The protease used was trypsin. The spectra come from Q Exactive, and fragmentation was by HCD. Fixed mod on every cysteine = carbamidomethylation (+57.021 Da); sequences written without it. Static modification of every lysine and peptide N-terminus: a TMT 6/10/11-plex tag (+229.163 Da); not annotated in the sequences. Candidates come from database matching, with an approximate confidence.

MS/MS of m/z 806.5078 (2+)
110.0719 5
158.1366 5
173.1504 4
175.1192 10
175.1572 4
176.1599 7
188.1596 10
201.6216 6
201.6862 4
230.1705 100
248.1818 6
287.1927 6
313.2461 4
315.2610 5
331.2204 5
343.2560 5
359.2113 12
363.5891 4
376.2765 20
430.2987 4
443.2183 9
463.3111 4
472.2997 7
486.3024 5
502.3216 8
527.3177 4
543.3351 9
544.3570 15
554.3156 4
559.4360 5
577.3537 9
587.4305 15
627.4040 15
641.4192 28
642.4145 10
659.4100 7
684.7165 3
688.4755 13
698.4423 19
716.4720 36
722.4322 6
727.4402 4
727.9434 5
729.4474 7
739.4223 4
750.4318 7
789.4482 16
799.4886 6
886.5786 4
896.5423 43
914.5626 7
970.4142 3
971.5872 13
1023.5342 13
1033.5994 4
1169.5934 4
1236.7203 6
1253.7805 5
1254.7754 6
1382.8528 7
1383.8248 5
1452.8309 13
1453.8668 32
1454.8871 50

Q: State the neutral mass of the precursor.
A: 1611.001 Da, found by subtracting 1.00728 from the m/z and multiplying the difference by 2.

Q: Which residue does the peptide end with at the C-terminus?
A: It is lysine (K).

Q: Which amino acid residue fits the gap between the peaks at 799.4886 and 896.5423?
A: The residue mass of proline (P) is 97.0528, which matches the gap of 97.0537.

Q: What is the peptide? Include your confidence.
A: EKPTGPPAK
Match probability: 99%
Alternatives: none in contention

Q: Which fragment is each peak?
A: 376.2765 = y1; 544.3570 = y3; 641.4192 = y4; 698.4423 = y5; 799.4886 = y6; 896.5423 = y7; 1253.7805 = y8; 627.4040 = y8²⁺; 359.2113 = b1; 716.4720 = b2; 914.5626 = b4; 971.5872 = b5; 486.3024 = b5²⁺; 1236.7203 = b8; 331.2204 = a1; 688.4755 = a2; 886.5786 = a4; 230.1705 = intact tag; 1254.7754 = y8 13C

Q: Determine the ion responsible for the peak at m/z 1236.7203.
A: The ion observed at m/z 1236.7203 is b8. It represents the first 8 residues (EKPTGPPA), charge 1+.

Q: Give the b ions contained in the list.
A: b1, b2, b4, b5 and b8.